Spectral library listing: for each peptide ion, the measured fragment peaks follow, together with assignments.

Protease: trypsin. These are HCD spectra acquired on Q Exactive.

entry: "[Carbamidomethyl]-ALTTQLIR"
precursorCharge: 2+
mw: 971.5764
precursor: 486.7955
peak_mz: [70.066,72.082,74.061,81.272,84.045,84.082,86.097,88.040,96.777,101.071,102.056,106.050,112.087,120.081,129.102,136.076,141.139,143.118,147.113,155.081,157.133,158.092,169.133,173.092,175.119,183.112,185.091,197.129,201.123,214.155,215.139,226.119,229.118,242.150,271.175,272.124,288.201,298.176,331.161,343.198,381.213,399.223,401.286,413.760,419.760,426.767,444.245,446.773,451.264,455.278,477.795,529.344,630.321,630.396,631.408,687.411,714.415,731.440,731.577,741.423,745.350,788.409,826.511,844.529]
i: [50,110,38,36,33,25,384,35,37,492,23,22,11,54,27,26,21,29,21,11,46,10,91,11,159,10,12,38,305,999,21,20,68,126,12,11,51,33,12,37,12,10,33,11,11,29,24,19,20,79,40,65,129,119,45,30,27,793,13,27,87,10,33,66]
assignment: [null,null,"imm T",null,"imm Q-17",null,"imm L/I",null,null,"a1",null,null,"imm R-17",null,null,null,null,null,null,null,null,"y1-17",null,null,"y1",null,null,"internal LT-18",null,"a2","internal LT",null,null,"b2","y2-17",null,"y2",null,"internal TTQ","b3",null,null,"y3","y7-18^2",null,null,"b4",null,null,null,"parent-18^2","y4",null,"y5",null,null,"y6-17","y6",null,null,null,null,"y7-18","y7"]
Estimated probability: 85%

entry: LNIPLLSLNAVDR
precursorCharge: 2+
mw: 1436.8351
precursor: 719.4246
peak_mz: [101.071,102.055,120.081,121.960,129.102,136.076,143.118,147.112,157.134,169.097,171.113,175.119,183.113,183.149,185.128,185.165,187.108,187.144,199.180,200.139,201.124,211.108,211.144,215.139,227.176,228.134,242.149,242.186,244.166,258.144,284.124,290.146,296.196,313.223,324.228,325.187,341.218,345.225,393.249,438.272,460.253,501.304,531.288,534.331,549.319,551.353,574.294,605.862,644.374,687.383,727.413,757.461,774.410,800.456,870.549,887.493,899.518,911.496,923.526,1000.579,1080.600,1097.631,1119.529,1210.725]
i: [30,19,74,37,61,74,44,23,21,19,24,113,60,100,19,22,20,24,26,77,28,75,147,21,21,999,17,20,23,22,40,19,22,22,59,29,85,20,26,24,43,24,59,17,300,25,57,59,55,53,23,49,207,26,29,190,23,18,23,81,20,741,20,28]
assignment: [null,null,null,null,null,null,"internal AV-28",null,null,null,"internal AV","y1","internal LS-18","internal IP-28",null,null,null,null,"internal LL-28","a2","internal LS","b2-17","internal IP",null,"internal LL","b2",null,null,null,null,null,"y2",null,"a3","internal IPL","internal NIP","b3",null,null,"b4","y4",null,null,"b5-17","y10^2","b5","y5","y11^2",null,"y6",null,null,"y7",null,null,"y8",null,null,null,"y9","y10-17","y10",null,"y11"]
Estimated probability: 99%

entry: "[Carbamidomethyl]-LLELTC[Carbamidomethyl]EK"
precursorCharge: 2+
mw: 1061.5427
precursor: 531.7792
peak_mz: [74.061,84.045,84.081,86.097,86.596,87.056,96.778,98.097,101.071,102.055,120.081,127.087,129.102,130.086,131.081,136.075,141.102,143.118,147.113,171.113,171.149,175.119,183.185,185.092,185.128,187.071,189.087,199.071,204.134,211.180,213.086,215.139,217.082,239.175,243.133,256.202,258.144,262.139,270.109,276.155,284.123,284.197,290.079,319.161,343.164,377.170,389.250,394.202,413.240,433.205,436.185,487.250,515.249,537.234,551.293,650.316,652.336,661.354,761.345,779.359,851.436,865.408,892.442,904.437]
i: [32,44,62,305,28,26,47,74,36,54,53,15,75,27,25,39,16,999,69,27,49,69,37,46,23,14,36,62,76,98,33,29,24,29,38,650,34,28,52,39,28,108,14,103,14,36,25,15,51,48,107,31,32,140,21,149,29,29,79,494,14,40,208,15]
assignment: ["imm T","imm E-18","imm K-17","imm L/I",null,null,null,null,null,"imm E",null,null,"y1-18","y1-17",null,null,null,"a1","y1","b1",null,null,null,null,null,null,null,null,null,null,null,"internal LT",null,null,"internal LE","a2","y2-18",null,null,"y2",null,"b2","internal C[Carbamidomethyl]E",null,null,null,null,null,"b3",null,"y3",null,null,"y4",null,"y5",null,null,"y6-18","y6",null,null,"y7",null]
Estimated probability: 85%

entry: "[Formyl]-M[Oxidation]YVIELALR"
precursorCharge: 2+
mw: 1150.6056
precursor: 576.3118
peak_mz: [84.045,84.081,86.097,96.772,96.779,101.071,102.055,115.087,120.081,129.102,130.065,130.086,136.076,143.118,147.113,157.133,170.061,171.112,172.108,173.128,175.119,176.038,176.095,185.166,186.087,187.071,197.129,199.181,200.104,201.123,205.098,213.124,218.717,223.108,235.145,241.117,242.150,257.093,260.195,288.203,298.138,299.171,311.106,321.089,339.101,359.240,373.282,392.162,408.228,410.173,438.168,461.248,472.324,535.307,558.302,567.307,601.367,706.354,714.450,727.505,813.522,815.448,912.588,928.529]
i: [97,79,999,105,138,96,86,26,347,125,237,31,551,89,145,73,72,26,29,28,223,68,26,31,33,26,30,29,32,33,27,31,29,490,58,117,34,34,31,86,66,34,178,67,355,82,26,75,31,136,180,60,134,26,60,71,250,27,626,128,181,50,62,115]
assignment: ["imm E-18",null,"imm L/I",null,null,null,"imm E",null,null,null,null,null,"imm Y",null,null,null,null,null,null,null,"y1","b1",null,null,null,null,null,null,null,null,null,null,null,null,null,null,null,null,null,"y2",null,null,"a2","b2-18","b2","y3",null,null,null,"a3","b3",null,"y4",null,null,"parent-18^2","y5",null,"y6",null,"y7",null,null,null]
Estimated probability: 90%